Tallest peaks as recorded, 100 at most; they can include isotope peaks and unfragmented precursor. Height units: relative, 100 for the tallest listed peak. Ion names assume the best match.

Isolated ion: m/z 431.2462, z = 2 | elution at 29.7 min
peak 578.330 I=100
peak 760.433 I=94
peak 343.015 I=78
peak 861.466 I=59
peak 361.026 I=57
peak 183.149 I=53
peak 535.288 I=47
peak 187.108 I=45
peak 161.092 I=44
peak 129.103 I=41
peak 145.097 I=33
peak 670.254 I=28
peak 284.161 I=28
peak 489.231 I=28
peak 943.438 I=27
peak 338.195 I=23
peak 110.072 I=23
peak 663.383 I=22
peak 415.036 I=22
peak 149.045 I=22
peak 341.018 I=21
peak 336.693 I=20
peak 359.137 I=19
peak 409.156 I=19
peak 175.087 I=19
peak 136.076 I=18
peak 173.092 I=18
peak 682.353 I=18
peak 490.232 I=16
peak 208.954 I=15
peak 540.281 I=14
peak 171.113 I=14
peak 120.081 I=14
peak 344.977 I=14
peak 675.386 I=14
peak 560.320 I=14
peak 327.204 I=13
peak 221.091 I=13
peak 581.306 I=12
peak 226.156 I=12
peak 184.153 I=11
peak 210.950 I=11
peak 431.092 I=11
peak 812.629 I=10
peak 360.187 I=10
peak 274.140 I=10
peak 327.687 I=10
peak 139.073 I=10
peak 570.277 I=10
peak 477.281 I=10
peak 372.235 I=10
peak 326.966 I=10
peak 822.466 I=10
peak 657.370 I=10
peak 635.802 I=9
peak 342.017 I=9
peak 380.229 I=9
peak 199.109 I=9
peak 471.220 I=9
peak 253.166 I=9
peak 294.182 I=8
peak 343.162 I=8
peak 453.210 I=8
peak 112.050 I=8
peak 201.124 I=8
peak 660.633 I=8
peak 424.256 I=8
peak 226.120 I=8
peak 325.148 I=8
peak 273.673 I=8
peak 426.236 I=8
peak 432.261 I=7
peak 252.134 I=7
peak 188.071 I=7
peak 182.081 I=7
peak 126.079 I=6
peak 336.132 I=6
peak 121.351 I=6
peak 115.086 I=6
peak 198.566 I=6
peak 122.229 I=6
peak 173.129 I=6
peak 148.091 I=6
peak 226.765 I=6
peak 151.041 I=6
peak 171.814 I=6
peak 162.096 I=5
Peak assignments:
ion	m/z
b6+	578.330
y8+	760.433
y6+	535.288
y2+	187.108
y3+	284.161
b7++	338.195
y7+	663.383
a2+	171.113
b7+	675.386
b6-H2O+	560.320
b3+	327.204
PKPPG internal	477.281
b7-H2O+	657.370
KPPG internal	380.229
b2+	199.109
b4+	424.256
PPG internal	252.134
Best match: TPKPPGPPA (0.99)
Formula: C40H64N10O11 | Calculated monoisotopic mass: 860.4756 Da | Precursor mass error: +2.6 ppm | Share of listed intensity explained: 30% | Backbone bonds with an ion: 6 of 8 | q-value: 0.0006 | Taxon: Homo sapiens | Observed mass: 860.478 Da | Residues the ladder does not order: P5-G6, P8-A9

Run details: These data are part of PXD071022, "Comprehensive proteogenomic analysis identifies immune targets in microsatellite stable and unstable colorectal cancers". Material from Homo sapiens was analysed. Recorded for this sample: material: primary tumor tissue (colon); clinical group: colorectal adenocarcinoma; extract: HLA class I peptides (W6/32 immunoprecipitation). Note that the peptides were measured with no protease digestion. Spectra from Orbitrap Ascend.